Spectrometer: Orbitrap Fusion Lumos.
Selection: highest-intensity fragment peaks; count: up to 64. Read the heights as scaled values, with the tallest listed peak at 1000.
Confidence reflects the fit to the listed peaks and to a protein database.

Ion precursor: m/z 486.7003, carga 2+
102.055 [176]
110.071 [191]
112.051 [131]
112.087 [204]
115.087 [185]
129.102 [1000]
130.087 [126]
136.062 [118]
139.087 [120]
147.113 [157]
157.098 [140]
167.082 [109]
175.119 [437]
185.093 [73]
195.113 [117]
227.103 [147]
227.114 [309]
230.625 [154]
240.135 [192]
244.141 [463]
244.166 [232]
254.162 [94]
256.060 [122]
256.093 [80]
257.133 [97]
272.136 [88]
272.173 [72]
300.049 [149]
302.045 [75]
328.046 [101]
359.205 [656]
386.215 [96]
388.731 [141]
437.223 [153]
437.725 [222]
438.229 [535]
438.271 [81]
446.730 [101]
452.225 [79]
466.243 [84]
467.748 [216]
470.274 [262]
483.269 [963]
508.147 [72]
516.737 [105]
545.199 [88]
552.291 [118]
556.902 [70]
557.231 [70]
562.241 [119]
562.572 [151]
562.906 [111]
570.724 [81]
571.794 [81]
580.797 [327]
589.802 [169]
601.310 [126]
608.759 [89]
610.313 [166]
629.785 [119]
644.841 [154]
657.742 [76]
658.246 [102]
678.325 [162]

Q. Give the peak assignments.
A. 102.06 a1, 129.10 y1-H2O, 130.09 y1-NH3, 147.11 y1, 244.14 y4-H3PO4^2, 359.21 y3-H3PO4, 437.73 precursor-H3PO4^2

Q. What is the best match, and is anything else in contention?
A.
#1 EEEKT[+79.9663]EK (prob. 99%)

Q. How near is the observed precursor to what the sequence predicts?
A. Calculated m/z 486.6997 implies an error of +1.2 ppm.

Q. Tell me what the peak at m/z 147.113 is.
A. Identity of m/z 147.113: y1 - the last residue (K), charge 1+.